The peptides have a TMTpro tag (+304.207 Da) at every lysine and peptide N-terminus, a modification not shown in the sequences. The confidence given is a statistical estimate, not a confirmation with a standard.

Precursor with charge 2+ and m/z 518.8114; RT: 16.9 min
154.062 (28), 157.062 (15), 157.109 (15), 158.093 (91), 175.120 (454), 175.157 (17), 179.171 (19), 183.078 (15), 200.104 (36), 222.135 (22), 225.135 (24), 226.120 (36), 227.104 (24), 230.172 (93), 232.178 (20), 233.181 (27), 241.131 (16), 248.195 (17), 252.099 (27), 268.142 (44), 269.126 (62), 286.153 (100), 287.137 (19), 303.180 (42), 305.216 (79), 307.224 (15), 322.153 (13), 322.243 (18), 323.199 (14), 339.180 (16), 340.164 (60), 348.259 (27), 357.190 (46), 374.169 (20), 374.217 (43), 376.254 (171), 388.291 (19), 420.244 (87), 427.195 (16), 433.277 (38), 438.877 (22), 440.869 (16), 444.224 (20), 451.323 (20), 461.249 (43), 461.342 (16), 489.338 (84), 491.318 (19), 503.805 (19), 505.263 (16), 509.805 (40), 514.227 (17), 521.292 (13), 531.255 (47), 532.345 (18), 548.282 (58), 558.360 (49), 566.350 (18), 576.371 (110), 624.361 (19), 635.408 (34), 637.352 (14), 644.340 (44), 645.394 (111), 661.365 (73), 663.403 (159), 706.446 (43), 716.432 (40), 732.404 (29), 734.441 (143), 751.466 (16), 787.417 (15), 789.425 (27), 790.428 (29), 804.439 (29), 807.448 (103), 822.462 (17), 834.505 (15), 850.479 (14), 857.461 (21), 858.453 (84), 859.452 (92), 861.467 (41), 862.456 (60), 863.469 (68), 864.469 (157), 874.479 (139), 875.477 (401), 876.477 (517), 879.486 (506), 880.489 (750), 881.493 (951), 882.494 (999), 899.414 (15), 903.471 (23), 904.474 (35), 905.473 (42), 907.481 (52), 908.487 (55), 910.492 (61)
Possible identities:
  ALSSAQR	high, 99%
Mods: only the fixed ones | Calculated monoisotopic mass: 1035.5997 Da | Precursor mass error: +8.2 ppm | Matched intensity: 26% | Backbone bonds with an ion: 6 of 6 | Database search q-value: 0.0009 | Protein match: GB1/RHD3-type G domain-containing protein (Atl2, Q8BYP9) | Residues: 395-401 | Protein's organism: Mus musculus
Explained peaks: 175.120 is y1, 303.180 is y2, 374.217 is y3, 461.249 is y4, 548.282 is y5, 661.365 is y6, 376.254 is b1, 489.338 is b2, 576.371 is b3, 663.403 is b4, 734.441 is b5, 157.109 is y1-H2O, 158.093 is y1-NH3, 286.153 is y2-NH3, 357.190 is y3-NH3, 444.224 is y4-NH3, 531.255 is y5-NH3, 644.340 is y6-NH3, 558.360 is b3-H2O, 645.394 is b4-H2O, 716.432 is b5-H2O, 348.259 is a1, 461.342 is a2, 635.408 is a4, 706.446 is a5, 509.805 is precursor-H2O++, 269.126 is internal SAQ-H2O, 287.137 is internal SAQ, 374.169 is internal SSAQ, 305.216 is whole tag

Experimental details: Species sampled: Mus musculus. The sample: run type: fraction series; material: cerebellum; fraction: 64. The peptides come from proteins digested with trypsin. Precursors were fragmented using HCD; instrument: Orbitrap Exploris 480.